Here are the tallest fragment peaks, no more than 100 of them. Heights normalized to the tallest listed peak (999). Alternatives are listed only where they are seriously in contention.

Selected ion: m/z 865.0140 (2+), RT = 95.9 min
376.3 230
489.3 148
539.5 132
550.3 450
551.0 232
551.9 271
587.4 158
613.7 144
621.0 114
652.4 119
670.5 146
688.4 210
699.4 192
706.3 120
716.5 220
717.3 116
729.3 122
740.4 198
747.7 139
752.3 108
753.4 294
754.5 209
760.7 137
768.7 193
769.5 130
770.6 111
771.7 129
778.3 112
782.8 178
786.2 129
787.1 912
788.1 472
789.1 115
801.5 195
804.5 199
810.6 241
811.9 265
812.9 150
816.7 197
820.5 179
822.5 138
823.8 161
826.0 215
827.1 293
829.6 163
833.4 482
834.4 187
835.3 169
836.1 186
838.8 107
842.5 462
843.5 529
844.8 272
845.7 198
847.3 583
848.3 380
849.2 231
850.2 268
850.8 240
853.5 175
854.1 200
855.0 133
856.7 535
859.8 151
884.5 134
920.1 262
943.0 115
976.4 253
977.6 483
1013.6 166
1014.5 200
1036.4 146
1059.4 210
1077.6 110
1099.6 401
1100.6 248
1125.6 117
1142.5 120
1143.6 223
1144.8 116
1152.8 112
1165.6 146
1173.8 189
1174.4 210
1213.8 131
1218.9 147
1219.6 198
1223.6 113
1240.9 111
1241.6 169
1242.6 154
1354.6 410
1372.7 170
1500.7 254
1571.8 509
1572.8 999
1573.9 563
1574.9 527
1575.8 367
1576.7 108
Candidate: [TMT6plex]-K[TMT6plex]EMETYLK[TMT6plex] (confidence 90%)
Modified residues: a TMT 6/10/11-plex tag on the N-terminus, a TMT 6/10/11-plex tag on K1 and a TMT 6/10/11-plex tag on K8 | Monoisotopic mass: 1728.0100 Da | Intensity explained: 16% | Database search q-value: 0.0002 | From protein: Serine incorporator 3 (SERINC3, Q13530) | Measured neutral mass: 1728.013 Da
Peak identities: y1 = 376.3; y2 = 489.3; b1 = 587.4; y3 = 652.4; a2 = 688.4; b2-NH3 = 699.4; b2 = 716.5; b2 isotope = 717.3; y4 = 753.4; b3-H2O = 829.6; b3 = 847.3; b3 isotope = 848.3; b4 = 976.4; y6 = 1013.6; b5 = 1077.6; y7-NH3 = 1125.6; y7 = 1142.5; b6-NH3 = 1223.6; b6 = 1240.9

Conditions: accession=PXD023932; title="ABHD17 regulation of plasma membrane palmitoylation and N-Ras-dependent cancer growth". organism=Homo sapiens. Experimental condition: strain: OCI-AML3; material: cells. The peptides come from proteins digested with trypsin. Note that fragmentation was by CID. Fragment tolerance: 0.5 m/z.